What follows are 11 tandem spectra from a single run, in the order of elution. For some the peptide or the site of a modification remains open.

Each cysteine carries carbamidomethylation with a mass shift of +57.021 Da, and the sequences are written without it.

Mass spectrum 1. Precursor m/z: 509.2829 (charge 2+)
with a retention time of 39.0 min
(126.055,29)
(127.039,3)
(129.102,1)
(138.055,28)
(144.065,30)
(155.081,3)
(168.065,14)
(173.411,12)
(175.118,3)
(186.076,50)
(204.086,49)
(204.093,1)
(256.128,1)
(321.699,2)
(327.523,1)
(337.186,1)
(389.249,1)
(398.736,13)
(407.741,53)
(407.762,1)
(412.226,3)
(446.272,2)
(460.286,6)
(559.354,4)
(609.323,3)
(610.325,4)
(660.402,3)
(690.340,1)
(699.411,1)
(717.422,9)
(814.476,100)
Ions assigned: 814.48 -> Y0, 407.74 -> Y0^2, 186.08 -> HexNAc-H2O oxonium, 204.09 -> HexNAc oxonium, 144.07 -> HexNAc fragment oxonium, 138.06 -> HexNAc fragment oxonium, 168.07 -> HexNAc-2H2O oxonium, 717.42 -> y(7), 460.29 -> y(4), 559.35 -> y(5), 155.08 -> b(2), 660.40 -> y(6), 175.12 -> y(1), 321.70 -> y(6)-H2O^2, 389.25 -> y(3), 337.19 -> b(4)-H2O, 699.41 -> y(7)-H2O, 256.13 -> b(3)
Putative peptide: PGTVATLR with O-linked sugar of composition HexNAc1 (+203.079 Da) (unlocalised)
How sure: highly likely, 90%
Observed mass: 1016.551 Da

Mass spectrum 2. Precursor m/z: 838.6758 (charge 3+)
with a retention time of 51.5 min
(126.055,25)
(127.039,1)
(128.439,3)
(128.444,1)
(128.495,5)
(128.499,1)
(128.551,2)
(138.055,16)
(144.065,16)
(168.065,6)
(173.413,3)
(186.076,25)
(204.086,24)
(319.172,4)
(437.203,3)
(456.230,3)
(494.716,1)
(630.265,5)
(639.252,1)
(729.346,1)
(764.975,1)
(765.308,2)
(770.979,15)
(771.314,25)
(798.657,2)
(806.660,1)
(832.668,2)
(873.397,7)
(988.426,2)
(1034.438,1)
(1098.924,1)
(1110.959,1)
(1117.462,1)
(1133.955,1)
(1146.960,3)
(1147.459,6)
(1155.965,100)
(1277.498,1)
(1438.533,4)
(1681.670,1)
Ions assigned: 1155.97 -> Y0^2, 186.08 -> HexNAc-H2O oxonium, 771.31 -> Y0^3+i, 204.09 -> HexNAc oxonium, 144.07 -> HexNAc fragment oxonium, 138.06 -> HexNAc fragment oxonium, 770.98 -> Y0^3, 873.40 -> y(8), 168.07 -> HexNAc-2H2O oxonium, 630.27 -> b(5), 1438.53 -> b(11), 319.17 -> y(3), 437.20 -> y(8)^2, 456.23 -> y(4), 988.43 -> y(9), 1681.67 -> y(14), 639.25 -> y(11)^2, 1117.46 -> y(10), 1034.44 -> b(8), 494.72 -> y(9)^2, 729.35 -> y(6), 1277.50 -> y(11)
Putative peptide: TCRPDQFECEDGSCIHGSR with O-linked sugar of composition HexNAc1 (+203.079 Da) (unlocalised)
How sure: highly likely, 90%
Observed mass: 2513.006 Da

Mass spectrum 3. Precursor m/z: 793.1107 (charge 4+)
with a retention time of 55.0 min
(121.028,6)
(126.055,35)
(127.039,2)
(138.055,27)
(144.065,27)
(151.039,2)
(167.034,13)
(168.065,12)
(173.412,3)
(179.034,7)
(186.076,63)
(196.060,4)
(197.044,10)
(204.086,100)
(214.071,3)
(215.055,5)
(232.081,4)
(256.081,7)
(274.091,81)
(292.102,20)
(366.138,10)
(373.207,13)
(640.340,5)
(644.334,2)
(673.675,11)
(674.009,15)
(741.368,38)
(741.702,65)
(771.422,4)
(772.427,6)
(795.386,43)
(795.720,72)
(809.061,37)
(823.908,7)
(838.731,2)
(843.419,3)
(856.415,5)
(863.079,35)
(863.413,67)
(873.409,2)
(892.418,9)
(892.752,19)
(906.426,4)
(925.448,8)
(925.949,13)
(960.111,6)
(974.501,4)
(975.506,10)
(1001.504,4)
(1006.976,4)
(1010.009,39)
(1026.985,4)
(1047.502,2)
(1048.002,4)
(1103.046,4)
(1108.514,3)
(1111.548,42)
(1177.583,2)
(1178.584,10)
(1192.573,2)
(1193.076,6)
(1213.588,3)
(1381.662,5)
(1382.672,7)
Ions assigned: none
Putative peptide: no peptide assigned
Observed mass: 3168.414 Da

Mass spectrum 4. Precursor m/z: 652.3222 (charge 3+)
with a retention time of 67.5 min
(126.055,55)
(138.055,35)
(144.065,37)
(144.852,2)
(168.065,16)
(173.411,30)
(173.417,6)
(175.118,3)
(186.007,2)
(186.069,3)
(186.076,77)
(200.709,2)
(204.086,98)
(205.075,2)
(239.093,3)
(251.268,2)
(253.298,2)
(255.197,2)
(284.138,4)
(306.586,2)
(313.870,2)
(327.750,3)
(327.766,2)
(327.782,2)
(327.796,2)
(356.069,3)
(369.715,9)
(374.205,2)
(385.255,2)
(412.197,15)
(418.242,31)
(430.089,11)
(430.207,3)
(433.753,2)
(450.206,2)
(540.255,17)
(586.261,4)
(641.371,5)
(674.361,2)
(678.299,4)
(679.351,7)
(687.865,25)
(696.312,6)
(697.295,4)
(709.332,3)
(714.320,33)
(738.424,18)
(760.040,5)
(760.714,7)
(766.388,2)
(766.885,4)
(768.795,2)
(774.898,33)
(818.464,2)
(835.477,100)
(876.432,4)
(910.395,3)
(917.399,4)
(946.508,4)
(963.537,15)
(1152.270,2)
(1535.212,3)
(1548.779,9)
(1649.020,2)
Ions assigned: 835.48 -> y(7), 204.09 -> HexNAc oxonium, 186.08 -> HexNAc-H2O oxonium, 144.07 -> HexNAc fragment oxonium, 138.06 -> HexNAc fragment oxonium, 714.32 -> b(6), 774.90 -> Y0^2, 418.24 -> y(7)^2, 687.87 -> y(11)^2, 738.42 -> y(6), 540.26 -> int. PWQQ, 168.07 -> HexNAc-2H2O oxonium, 412.20 -> int. PWQ, 963.54 -> y(8), 369.72 -> y(6)^2, 1548.78 -> Y0, 679.35 -> y(11)-NH3^2, 696.31 -> b(6)-H2O, 641.37 -> y(5), 586.26 -> b(5), 946.51 -> y(8)-NH3, 284.14 -> int. PW, 876.43 -> Y1^2, 697.30 -> b(6)-NH3, 175.12 -> y(1)
Putative peptide: SSPWQQPPPLQQR + O-linked sugar of composition HexNAc2 (+406.159 Da) (site open)
How sure: highly likely, 90%
Observed mass: 1953.945 Da

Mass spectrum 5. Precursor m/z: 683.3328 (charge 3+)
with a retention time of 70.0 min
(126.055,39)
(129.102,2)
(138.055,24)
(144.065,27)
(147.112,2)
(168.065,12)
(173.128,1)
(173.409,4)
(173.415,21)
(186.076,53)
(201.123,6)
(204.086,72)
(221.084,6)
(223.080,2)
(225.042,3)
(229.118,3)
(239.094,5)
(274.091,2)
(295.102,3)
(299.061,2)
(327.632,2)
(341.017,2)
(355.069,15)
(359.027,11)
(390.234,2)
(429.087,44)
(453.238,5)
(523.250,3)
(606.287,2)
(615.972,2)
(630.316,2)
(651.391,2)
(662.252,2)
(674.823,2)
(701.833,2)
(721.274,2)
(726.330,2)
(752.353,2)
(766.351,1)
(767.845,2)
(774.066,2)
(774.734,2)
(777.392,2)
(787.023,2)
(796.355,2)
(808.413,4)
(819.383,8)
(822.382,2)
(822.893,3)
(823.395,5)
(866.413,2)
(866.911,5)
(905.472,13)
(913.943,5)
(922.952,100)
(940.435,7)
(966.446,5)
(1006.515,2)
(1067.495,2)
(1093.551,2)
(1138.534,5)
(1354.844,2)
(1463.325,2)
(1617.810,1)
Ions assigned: 922.95 -> Y0^2, 204.09 -> HexNAc oxonium, 186.08 -> HexNAc-H2O oxonium, 144.07 -> HexNAc fragment oxonium, 138.06 -> HexNAc fragment oxonium, 905.47 -> y(9), 168.07 -> HexNAc-2H2O oxonium, 940.44 -> b(9), 201.12 -> b(2), 823.40 -> y(16)^2+i, 453.24 -> y(9)^2, 808.41 -> y(8), 822.89 -> y(16)^2, 701.83 -> y(14)^2, 1093.55 -> y(11), 866.41 -> y(17)^2, 752.35 -> b(7), 129.10 -> y(1)-H2O, 147.11 -> y(1), 1006.52 -> y(10), 390.23 -> y(4), 173.13 -> a(2), 766.35 -> y(15)^2
Putative peptide: LSLEGDHSTPPSAYGSVK with O-linked sugar of composition HexNAc1 (+203.079 Da); the site is not settled
How sure: highly likely, 90%
Observed mass: 2046.977 Da

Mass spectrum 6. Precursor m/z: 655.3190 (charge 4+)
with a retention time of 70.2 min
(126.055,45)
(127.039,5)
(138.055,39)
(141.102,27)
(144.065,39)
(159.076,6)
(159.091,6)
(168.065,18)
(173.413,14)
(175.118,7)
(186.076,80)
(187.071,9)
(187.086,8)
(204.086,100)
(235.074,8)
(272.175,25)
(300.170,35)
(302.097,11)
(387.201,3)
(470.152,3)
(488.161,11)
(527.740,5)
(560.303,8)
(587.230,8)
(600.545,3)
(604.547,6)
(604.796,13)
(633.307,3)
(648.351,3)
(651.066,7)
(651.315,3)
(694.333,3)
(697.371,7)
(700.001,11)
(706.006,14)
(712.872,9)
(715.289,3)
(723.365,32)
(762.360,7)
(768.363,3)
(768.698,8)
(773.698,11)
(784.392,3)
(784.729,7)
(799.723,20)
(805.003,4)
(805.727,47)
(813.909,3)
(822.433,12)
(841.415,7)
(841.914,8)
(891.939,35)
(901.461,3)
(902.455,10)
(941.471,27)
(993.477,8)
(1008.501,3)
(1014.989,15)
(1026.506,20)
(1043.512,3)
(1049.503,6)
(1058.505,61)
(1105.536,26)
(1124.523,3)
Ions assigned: none
Putative peptide: not identified
Observed mass: 2617.247 Da

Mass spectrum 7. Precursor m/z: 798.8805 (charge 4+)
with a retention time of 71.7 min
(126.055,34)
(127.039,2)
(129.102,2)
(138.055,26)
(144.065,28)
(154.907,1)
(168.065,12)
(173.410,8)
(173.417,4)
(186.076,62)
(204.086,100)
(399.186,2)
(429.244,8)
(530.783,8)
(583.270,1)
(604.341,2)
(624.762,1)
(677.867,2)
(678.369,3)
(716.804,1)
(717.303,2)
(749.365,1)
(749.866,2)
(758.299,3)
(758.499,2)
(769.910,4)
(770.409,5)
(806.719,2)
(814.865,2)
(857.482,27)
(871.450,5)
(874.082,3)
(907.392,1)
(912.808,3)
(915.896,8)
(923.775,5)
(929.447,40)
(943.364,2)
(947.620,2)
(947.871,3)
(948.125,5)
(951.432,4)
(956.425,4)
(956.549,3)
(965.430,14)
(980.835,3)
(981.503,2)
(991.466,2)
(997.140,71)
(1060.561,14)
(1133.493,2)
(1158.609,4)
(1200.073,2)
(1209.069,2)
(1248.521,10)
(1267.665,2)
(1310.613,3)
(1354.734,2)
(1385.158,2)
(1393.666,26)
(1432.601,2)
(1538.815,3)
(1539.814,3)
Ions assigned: none
Putative peptide: unidentified
Observed mass: 3191.493 Da

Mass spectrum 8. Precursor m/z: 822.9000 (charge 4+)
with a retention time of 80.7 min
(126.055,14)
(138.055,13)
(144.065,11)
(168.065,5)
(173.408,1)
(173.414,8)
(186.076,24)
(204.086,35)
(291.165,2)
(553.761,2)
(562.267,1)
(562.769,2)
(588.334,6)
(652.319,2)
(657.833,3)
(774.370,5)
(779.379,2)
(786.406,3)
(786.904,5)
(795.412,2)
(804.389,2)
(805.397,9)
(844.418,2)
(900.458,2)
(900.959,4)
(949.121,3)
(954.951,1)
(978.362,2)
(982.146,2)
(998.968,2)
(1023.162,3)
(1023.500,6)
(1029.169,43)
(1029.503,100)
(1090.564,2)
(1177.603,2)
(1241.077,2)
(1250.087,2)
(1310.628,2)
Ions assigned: none
Putative peptide: not identified
Observed mass: 3287.571 Da

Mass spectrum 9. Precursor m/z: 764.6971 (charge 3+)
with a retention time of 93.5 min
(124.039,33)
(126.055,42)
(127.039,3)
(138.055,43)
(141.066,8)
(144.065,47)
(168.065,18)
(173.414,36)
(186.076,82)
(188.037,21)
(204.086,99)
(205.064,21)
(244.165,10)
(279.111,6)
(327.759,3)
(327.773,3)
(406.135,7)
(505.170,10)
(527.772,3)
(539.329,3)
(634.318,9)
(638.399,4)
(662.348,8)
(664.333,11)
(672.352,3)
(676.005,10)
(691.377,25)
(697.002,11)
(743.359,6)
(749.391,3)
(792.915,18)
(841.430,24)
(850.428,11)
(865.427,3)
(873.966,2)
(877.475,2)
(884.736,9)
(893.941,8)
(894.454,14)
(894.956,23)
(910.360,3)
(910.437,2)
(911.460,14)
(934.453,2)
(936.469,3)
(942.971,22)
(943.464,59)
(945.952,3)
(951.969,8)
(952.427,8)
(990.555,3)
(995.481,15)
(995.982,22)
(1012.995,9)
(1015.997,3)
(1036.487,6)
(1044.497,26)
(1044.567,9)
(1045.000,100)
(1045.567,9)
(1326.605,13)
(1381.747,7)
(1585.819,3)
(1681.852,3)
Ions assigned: none
Putative peptide: no confident match
Observed mass: 2291.069 Da

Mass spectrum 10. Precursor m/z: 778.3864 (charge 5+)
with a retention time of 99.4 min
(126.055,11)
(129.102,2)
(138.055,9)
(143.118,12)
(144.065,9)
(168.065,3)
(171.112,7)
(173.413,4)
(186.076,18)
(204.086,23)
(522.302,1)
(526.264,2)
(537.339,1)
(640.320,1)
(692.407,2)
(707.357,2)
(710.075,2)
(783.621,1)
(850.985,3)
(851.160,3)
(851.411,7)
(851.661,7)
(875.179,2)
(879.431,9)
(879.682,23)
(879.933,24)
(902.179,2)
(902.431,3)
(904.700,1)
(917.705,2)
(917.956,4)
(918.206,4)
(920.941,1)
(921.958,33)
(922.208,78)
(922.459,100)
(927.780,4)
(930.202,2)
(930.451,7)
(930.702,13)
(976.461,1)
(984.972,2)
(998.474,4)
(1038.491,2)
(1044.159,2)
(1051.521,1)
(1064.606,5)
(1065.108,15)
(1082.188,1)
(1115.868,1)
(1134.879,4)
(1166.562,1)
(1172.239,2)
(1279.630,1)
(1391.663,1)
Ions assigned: none
Putative peptide: no reliable match
Observed mass: 3886.896 Da

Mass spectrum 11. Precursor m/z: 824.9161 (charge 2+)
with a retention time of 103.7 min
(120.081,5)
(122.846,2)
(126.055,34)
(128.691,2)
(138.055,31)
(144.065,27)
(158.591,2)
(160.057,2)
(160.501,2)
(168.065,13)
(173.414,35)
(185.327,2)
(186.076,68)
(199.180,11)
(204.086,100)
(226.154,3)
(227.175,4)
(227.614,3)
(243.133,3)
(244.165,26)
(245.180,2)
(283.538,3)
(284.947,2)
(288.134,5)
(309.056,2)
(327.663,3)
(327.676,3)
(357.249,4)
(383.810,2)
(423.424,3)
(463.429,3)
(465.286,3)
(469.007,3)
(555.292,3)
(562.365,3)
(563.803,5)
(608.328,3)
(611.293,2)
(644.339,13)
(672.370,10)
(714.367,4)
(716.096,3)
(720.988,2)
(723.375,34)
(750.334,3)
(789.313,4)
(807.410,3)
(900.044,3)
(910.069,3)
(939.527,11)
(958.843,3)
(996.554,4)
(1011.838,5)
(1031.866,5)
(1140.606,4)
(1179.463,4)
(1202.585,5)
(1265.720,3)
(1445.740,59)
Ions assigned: 204.09 -> HexNAc oxonium, 186.08 -> HexNAc-H2O oxonium, 1445.74 -> Y0, 723.38 -> Y0^2, 138.06 -> HexNAc fragment oxonium, 144.07 -> HexNAc fragment oxonium, 244.17 -> y(2), 168.07 -> HexNAc-2H2O oxonium, 644.34 -> y(12)^2, 939.53 -> y(8), 672.37 -> y(5), 120.08 -> F immonium, 1202.59 -> b(12), 288.13 -> b(3)-H2O, 996.55 -> y(9), 357.25 -> y(3), 1140.61 -> y(11), 226.15 -> y(2)-H2O
Putative peptide: ASFGSGPAVEWIPK with O-linked sugar of composition HexNAc1 (+203.079 Da) (unlocalised)
How sure: highly likely, 90%
Observed mass: 1647.818 Da

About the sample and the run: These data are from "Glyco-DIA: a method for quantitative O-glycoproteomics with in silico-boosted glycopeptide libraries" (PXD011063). The sample was obtained from Homo sapiens. Sample details: material: cells; extract: tryptic digest, VVA lectin enrichment (Tn glycopeptides). The sample was digested using trypsin. Peptides were fragmented with HCD and the spectra were recorded on Orbitrap Fusion.